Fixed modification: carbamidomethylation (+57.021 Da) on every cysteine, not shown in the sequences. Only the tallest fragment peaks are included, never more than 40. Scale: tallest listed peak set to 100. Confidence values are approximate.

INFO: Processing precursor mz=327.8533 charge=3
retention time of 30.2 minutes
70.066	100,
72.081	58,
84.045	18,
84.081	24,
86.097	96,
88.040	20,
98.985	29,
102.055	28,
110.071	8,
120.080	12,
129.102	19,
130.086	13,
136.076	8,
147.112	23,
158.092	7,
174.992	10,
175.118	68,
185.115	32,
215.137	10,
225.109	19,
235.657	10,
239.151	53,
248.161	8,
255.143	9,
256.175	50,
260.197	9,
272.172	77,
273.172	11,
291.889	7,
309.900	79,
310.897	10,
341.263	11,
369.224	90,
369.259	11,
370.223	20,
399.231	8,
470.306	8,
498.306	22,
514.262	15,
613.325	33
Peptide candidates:
  VRIEDPPR [99%]
Modified residues: none
Elemental formula: C42H72N14O13
Theoretical neutral mass: 980.5403 Da
Mass error: -2.3 ppm
Share of listed intensity explained: 72%
Backbone bonds with an ion: 6 of 7
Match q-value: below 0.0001
Precursor neutral mass: 980.538 Da
Stretches of unproven order: V1-R2
Peaks accounted for: 70.066 immonium P; 72.081 immonium V; 84.045 immonium E-H2O; 86.097 immonium L/I; 88.040 immonium D; 102.055 immonium E; 120.080 b2-NH3^2; 158.092 y1-NH3; 175.118 y1; 185.115 y3^2; 239.151 b2-NH3; 255.143 y2-NH3; 256.175 b2; 272.172 y2; 341.263 a3; 369.224 y3; 369.259 b3; 399.231 int(RIE); 470.306 a4; 498.306 b4; 514.262 int(RIED); 613.325 b5

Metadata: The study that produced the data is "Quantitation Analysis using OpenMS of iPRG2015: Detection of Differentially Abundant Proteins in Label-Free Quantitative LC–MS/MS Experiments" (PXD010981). The sample comes from Saccharomyces cerevisiae. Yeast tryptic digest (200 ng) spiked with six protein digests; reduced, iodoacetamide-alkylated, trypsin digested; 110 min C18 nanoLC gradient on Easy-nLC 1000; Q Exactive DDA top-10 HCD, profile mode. Experimental condition: strain: S288c (ATCC 204508); material: tryptic digest of whole cells with spiked-in protein digests; spike-in mixture: sample 1. Protein digestion was performed with trypsin. Acquired on Q Exactive with HCD.